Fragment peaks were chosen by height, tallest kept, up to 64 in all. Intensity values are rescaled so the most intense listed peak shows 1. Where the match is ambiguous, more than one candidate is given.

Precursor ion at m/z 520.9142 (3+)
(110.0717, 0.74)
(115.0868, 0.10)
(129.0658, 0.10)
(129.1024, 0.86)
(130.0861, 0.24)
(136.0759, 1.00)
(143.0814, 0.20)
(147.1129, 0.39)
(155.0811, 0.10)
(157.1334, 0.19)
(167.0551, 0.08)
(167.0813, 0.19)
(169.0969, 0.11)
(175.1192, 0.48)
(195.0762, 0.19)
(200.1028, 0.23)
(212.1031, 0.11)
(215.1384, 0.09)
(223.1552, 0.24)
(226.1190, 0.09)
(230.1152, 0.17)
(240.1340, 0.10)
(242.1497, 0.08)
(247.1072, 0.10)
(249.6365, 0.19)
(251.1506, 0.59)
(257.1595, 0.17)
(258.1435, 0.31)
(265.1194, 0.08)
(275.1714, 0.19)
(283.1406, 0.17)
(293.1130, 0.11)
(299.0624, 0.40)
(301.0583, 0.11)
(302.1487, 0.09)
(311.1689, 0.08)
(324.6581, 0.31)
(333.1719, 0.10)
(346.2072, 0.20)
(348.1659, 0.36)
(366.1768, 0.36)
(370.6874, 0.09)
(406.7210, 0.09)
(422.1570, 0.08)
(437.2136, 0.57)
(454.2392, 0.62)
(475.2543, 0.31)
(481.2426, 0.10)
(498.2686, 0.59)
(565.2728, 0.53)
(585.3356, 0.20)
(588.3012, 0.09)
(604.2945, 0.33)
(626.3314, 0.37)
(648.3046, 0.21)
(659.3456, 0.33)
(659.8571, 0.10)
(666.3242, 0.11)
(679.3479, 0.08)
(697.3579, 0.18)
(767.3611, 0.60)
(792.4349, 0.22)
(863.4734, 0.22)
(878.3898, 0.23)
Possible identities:
1. HLDAQTQYEEAQK (prob. 99%)
PTMs: none | Precursor mass error: -0.5 ppm | Backbone bonds with an ion: 11 of 12 | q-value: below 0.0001 | Protein match: Uncharacterized protein (PANT1444_LOCUS7040, A0A7S0HHF4) | Position in protein: 187-199 | Observed mass: 1559.721 Da | Residues the ladder does not order: H1-L2
Annotation:
- 147.1129: y1
- 275.1714: y2
- 346.2072: y3
- 475.2543: y4
- 604.2945: y5
- 767.3611: y6
- 251.1506: b2
- 366.1768: b3
- 437.2136: b4
- 565.2728: b5
- 283.1406: b5²⁺
- 666.3242: b6
- 129.1024: y1-H2O
- 130.0861: y1-NH3
- 257.1595: y2-H2O
- 258.1435: y2-NH3
- 878.3898: y7-NH3
- 348.1659: b3-H2O
- 648.3046: b6-H2O
- 324.6581: b6-H2O²⁺
- 223.1552: a2
- 200.1028: int AQ
- 212.1031: int QT-H2O
- 230.1152: int QT
- 265.1194: int YE-CO
- 293.1130: int YE
- 422.1570: int YEE
- 110.0717: imm(H)
- 136.0759: imm(Y)

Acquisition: Sampled organism(s): Phaeocystis antarctica. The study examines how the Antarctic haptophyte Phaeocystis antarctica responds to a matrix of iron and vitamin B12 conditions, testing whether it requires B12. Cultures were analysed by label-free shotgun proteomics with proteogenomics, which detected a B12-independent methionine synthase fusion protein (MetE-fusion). Peptides were produced with trypsin as the protease. Spectra were acquired on Q Exactive.